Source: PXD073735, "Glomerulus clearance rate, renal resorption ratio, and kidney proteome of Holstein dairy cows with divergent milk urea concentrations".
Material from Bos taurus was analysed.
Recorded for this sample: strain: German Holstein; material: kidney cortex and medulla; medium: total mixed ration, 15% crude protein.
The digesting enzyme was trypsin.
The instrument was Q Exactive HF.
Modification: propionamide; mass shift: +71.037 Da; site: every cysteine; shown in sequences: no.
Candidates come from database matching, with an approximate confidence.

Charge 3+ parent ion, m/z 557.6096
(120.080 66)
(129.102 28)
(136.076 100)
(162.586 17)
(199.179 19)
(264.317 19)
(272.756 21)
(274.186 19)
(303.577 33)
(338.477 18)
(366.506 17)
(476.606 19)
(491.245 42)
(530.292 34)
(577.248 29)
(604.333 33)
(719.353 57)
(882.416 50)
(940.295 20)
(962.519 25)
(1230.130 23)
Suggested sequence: GAMGIM(ox)LVYDITNEK [0.50]; GAM(ox)GIMLVYDITNEK [0.40]
Ions assigned, assuming the first:
(120.080 66) unassigned
(129.102 28) y1-H2O
(136.076 100) imm Y
(162.586 17) unassigned
(199.179 19) unassigned
(264.317 19) unassigned
(272.756 21) unassigned
(274.186 19) unassigned
(303.577 33) unassigned
(338.477 18) unassigned
(366.506 17) unassigned
(476.606 19) unassigned
(491.245 42) y4
(530.292 34) unassigned
(577.248 29) b6
(604.333 33) y5
(719.353 57) y6
(882.416 50) y7
(940.295 20) unassigned
(962.519 25) unassigned
(1230.130 23) unassigned